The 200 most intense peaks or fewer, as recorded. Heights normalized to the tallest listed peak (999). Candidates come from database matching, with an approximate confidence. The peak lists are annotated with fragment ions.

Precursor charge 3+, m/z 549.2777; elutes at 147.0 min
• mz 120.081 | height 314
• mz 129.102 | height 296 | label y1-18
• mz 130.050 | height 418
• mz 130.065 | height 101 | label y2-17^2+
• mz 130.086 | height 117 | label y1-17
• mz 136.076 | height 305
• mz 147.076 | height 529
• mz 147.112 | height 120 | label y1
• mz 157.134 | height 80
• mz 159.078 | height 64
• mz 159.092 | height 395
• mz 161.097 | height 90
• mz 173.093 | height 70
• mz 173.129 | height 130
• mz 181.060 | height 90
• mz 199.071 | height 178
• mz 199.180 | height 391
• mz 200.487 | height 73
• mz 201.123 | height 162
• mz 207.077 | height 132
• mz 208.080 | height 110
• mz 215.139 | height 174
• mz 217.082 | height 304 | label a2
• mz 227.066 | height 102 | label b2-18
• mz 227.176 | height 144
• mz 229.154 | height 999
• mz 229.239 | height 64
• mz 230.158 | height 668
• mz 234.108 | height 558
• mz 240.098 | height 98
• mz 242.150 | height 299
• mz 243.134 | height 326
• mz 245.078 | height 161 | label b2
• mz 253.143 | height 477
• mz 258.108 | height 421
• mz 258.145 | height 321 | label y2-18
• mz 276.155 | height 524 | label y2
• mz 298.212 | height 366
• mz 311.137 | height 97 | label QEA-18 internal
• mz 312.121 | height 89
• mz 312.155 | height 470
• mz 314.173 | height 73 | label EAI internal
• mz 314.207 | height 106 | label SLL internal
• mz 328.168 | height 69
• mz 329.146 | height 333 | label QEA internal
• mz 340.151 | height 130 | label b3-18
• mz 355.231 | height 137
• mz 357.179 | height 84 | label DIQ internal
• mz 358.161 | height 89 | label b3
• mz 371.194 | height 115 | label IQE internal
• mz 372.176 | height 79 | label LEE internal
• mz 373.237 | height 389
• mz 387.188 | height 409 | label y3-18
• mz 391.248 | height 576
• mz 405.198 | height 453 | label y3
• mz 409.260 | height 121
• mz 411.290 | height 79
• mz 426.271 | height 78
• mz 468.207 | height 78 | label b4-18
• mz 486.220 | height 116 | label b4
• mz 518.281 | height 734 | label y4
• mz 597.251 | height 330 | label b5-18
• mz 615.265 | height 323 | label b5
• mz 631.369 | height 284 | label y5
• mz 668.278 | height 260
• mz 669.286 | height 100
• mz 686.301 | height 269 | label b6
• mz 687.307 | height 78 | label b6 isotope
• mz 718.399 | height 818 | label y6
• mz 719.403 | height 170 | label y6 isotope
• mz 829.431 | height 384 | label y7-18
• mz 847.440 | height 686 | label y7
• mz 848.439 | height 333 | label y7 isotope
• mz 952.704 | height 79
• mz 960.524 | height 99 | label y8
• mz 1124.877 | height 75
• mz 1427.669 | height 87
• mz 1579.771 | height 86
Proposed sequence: EDIQEAIESLLEEK
Estimated confidence: near certain
Mods: none
Calculated monoisotopic mass: 1644.8094 Da
Error: +1.1 ppm
Explained intensity: 45%
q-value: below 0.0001
Measured neutral mass: 1644.811 Da
Residues whose order the peaks leave open: E1-D2

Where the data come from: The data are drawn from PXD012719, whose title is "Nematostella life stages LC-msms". Taxonomy: Nematostella vectensis. Peptides were generated by digestion with trypsin. Fragmentation: HCD; instrument: Q Exactive.